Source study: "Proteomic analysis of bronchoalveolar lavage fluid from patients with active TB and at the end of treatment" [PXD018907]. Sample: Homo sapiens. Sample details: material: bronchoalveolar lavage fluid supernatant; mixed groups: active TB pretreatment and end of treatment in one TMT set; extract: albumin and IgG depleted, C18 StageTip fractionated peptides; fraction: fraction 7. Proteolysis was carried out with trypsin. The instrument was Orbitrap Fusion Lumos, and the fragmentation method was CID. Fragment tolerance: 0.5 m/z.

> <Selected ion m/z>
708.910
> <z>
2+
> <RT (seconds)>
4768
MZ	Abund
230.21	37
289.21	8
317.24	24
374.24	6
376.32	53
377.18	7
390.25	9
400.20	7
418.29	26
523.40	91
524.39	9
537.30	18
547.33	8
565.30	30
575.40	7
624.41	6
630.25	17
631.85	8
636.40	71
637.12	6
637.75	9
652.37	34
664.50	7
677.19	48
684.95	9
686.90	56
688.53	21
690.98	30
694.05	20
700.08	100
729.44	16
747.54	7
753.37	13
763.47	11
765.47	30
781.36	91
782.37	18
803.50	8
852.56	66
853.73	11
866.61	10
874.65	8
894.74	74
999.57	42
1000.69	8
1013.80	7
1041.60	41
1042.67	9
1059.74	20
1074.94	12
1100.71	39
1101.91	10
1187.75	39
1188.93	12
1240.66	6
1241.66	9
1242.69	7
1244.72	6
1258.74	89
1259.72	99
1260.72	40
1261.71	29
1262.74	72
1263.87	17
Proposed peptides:
1. [TMT6plex]-STFSEIFK[TMT6plex] | firm, 99%
Formula: C61[13C]8H107N11[15N]2O18 | Calculated mass: 1415.8066 Da | Bonds covered: 7 of 7 | Protein: Transketolase (TKT, P29401) | Organism: Homo sapiens | Measured neutral mass: 1415.805 Da | Specificity: one end was not made by the enzyme | Order not shown by the fragments: none
Annotated peaks:
m/z 289.21: a1
m/z 317.24: b1
m/z 374.24: y4-H2O(2+)
m/z 376.32: y1
m/z 377.18: y1 13C
m/z 390.25: a2
m/z 400.20: b2-H2O
m/z 418.29: b2
m/z 523.40: y2
m/z 524.39: y2 13C
m/z 537.30: a3
m/z 547.33: b3-H2O
m/z 565.30: b3
m/z 624.41: a4
m/z 636.40: y3
m/z 652.37: b4
m/z 700.08: parent-H2O(2+)
m/z 747.54: y4-H2O
m/z 763.47: b5-H2O
m/z 765.47: y4
m/z 781.36: b5
m/z 782.37: b5 13C
m/z 852.56: y5
m/z 853.73: y5 13C
m/z 999.57: y6
m/z 1000.69: y6 13C
m/z 1041.60: b7
m/z 1042.67: b7 13C
m/z 1100.71: y7